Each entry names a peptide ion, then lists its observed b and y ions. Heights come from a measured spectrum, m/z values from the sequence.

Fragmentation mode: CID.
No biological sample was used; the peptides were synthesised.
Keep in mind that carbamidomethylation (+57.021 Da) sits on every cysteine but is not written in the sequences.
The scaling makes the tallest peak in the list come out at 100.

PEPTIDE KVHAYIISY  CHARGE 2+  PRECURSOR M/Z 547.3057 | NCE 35
182.081  20 [y1]
228.171  2 [b2]
269.113  61 [y2]
300.169  1 [b5²⁺]
356.711  3 [b6²⁺]
365.230  11 [b3]
382.197  9 [y3]
413.253  24 [b7²⁺]
436.267  7 [b4]
456.769  81 [b8²⁺]
495.281  9 [y4]
599.330  18 [b5]
658.345  5 [y5]
712.414  25 [b6]
729.382  4 [y6]
825.498  100 [b7]
866.441  4 [y7]
912.530  21 [b8]
965.509  1 [y8]

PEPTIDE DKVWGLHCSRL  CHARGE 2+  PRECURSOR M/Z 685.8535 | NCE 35
244.129  7 [b2]
288.203  4 [y2]
343.198  23 [b3]
350.195  2 [b6²⁺]
375.235  7 [y3]
393.208  2 [y6²⁺]
421.719  8 [y7²⁺]
514.758  52 [y8²⁺]
529.277  25 [b4]
535.266  29 [y4]
542.256  5 [b9²⁺]
564.293  51 [y9²⁺]
586.298  9 [b5]
620.306  67 [b10²⁺]
628.340  100 [y10²⁺]
672.325  47 [y5]
699.382  9 [b6]
785.409  17 [y6]
836.441  16 [b7]
842.430  72 [y7]
996.472  5 [b8]
1028.509  89 [y8]
1083.504  1 [b9]
1127.578  17 [y9]
1239.605  1 [b10]

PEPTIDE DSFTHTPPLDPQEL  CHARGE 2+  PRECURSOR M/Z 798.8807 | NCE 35
261.145  1 [y2]
350.135  1 [b3]
389.203  2 [y3]
442.201  1 [b8²⁺]
451.182  2 [b4]
486.256  56 [y4]
498.743  1 [b9²⁺]
556.256  1 [b10²⁺]
588.241  3 [b5]
601.283  17 [y5]
604.783  1 [b11²⁺]
624.317  1 [y11²⁺]
668.812  10 [b12²⁺]
689.289  17 [b6]
697.851  6 [y12²⁺]
714.367  1 [y6]
733.333  56 [b13²⁺]
741.367  5 [y13²⁺]
786.342  2 [b7]
811.420  5 [y7]
883.394  1 [b8]
908.472  15 [y8]
996.479  27 [b9]
1009.520  4 [y9]
1111.505  100 [b10]
1146.579  3 [y10]
1208.558  1 [b11]
1247.627  2 [y11]
1336.617  9 [b12]
1394.695  1 [y12]
1465.659  1 [b13]

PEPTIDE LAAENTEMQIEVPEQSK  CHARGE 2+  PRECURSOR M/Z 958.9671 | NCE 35
362.203  2 [y3]
385.208  1 [b4]
491.246  1 [y4]
499.251  1 [b5]
529.280  1 [y9²⁺]
588.299  100 [y5]
600.299  1 [b6]
659.321  1 [y11²⁺]
687.367  17 [y6]
729.341  2 [b7]
766.867  1 [y13²⁺]
816.410  16 [y7]
831.388  1 [y14²⁺]
860.382  2 [b8]
866.907  1 [y15²⁺]
929.494  9 [y8]
988.440  5 [b9]
1057.552  5 [y9]
1101.525  10 [b10]
1188.593  8 [y10]
1230.567  12 [b11]
1317.635  3 [y11]
1329.635  57 [b12]
1418.683  2 [y12]
1426.688  1 [b13]
1532.726  1 [y13]
1555.731  1 [b14]
1661.769  1 [y14]
1683.789  2 [b15]
1732.806  1 [y15]
1770.821  1 [b16]